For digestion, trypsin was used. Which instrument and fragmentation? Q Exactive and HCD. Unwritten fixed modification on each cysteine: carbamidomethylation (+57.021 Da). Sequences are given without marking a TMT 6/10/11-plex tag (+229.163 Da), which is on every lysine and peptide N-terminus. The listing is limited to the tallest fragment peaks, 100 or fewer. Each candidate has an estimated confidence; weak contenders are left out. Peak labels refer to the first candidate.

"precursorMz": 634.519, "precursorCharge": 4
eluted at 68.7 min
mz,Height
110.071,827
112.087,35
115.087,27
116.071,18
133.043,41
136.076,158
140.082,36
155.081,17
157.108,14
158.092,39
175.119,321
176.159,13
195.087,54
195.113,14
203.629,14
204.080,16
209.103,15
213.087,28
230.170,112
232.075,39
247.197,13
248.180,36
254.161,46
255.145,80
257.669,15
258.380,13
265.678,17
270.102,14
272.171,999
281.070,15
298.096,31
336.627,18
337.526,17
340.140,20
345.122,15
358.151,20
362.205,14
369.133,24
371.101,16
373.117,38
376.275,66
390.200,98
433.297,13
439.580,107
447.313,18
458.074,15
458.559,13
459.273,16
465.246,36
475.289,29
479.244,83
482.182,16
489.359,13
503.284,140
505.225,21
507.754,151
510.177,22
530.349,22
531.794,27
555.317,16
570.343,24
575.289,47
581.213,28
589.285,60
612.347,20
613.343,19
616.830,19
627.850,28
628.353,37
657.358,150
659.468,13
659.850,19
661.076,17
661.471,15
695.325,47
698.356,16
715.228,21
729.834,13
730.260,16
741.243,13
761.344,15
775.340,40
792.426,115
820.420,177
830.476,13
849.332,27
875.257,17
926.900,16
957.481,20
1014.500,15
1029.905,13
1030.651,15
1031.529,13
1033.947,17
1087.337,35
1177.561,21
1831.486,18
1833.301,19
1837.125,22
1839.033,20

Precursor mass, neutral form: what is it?
First m/z − 1.00728, then × 4: 2534.047 Da.

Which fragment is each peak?
m/z 175.12: y(1)+ +R
m/z 272.17: y(2)+ +P
m/z 849.33: y(7)+
m/z 390.20: b(1)+ +C
m/z 503.28: b(2)+ +L
m/z 657.36: b(4)+ +PG
m/z 820.42: b(5)+ +Y
m/z 957.48: b(6)+ +H
m/z 479.24: b(6)++
m/z 1014.50: b(7)+ +G
m/z 507.75: b(7)++
m/z 1177.56: b(8)+ +Y
m/z 589.29: b(8)++
m/z 695.33: b(10)++ +PD
m/z 775.34: b(11)++ +C
m/z 157.11: y(1)-H2O+
m/z 158.09: y(1)-NH3+
m/z 254.16: y(2)-H2O+
m/z 255.15: y(2)-NH3+
m/z 362.21: a(1)+
m/z 475.29: a(2)+
m/z 792.43: a(5)+
m/z 155.08: int. PG
m/z 195.09: int. HG
m/z 204.08: int. AC-CO
m/z 209.10: int. HA
m/z 213.09: int. PD
m/z 232.08: int. AC
m/z 270.10: int. CH-CO
m/z 298.10: int. CH
m/z 358.15: int. GYH
m/z 369.13: int. CHA
m/z 373.12: int. PDC
m/z 510.18: int. PDCH
m/z 581.21: int. PDCHA
m/z 741.24: int. PDCHAC
m/z 110.07: H immonium
m/z 112.09: R-NH3 immonium
m/z 133.04: C(cam) immonium
m/z 136.08: Y immonium
m/z 230.17: cleaved tag

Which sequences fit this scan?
{"CLPGYHGYPDCHACACDPR": 0.99}

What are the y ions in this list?
y1, y2 and y7.

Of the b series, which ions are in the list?
b1, b2, b4, b5, b6, b7, b8, b10 and b11.

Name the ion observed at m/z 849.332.
The ion y(7)+ gives the peak at m/z 849.332; it corresponds to the last 7 residues (ACACDPR), charge 1+.